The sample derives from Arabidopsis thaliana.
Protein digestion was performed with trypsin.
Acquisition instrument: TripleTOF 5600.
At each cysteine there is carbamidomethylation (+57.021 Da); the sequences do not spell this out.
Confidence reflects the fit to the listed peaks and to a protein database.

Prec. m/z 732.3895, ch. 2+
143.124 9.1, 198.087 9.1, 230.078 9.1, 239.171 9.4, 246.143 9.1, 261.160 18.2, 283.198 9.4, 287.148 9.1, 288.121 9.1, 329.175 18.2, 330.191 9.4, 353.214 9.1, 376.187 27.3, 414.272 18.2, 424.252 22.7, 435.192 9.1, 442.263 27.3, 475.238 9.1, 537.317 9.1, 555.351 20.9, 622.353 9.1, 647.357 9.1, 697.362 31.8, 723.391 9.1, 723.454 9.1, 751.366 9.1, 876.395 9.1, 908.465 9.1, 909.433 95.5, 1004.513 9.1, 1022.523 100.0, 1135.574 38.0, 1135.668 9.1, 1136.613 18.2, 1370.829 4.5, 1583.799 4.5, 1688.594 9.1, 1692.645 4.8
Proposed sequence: GTGLILGTEFVDNK - very likely, 90%
Mods: none
Calculated monoisotopic mass: 1462.7668 Da
Precursor mass error: -1.6 ppm
Matched intensity: 60%
Bonds covered: 5 of 13
Residues whose order the peaks leave open: G1-I5, G7-T8, E9-V11, N13-K14
Assigned peaks:
198.087: b3-H2O
230.078: internal DN
261.160: y2
288.121: internal GTE
376.187: y3
414.272: a5
424.252: b5-H2O
435.192: internal GTEF
442.263: b5
555.351: b6
723.391: precursor-H2O++
751.366: y6
909.433: y8
1004.513: y9-H2O
1022.523: y9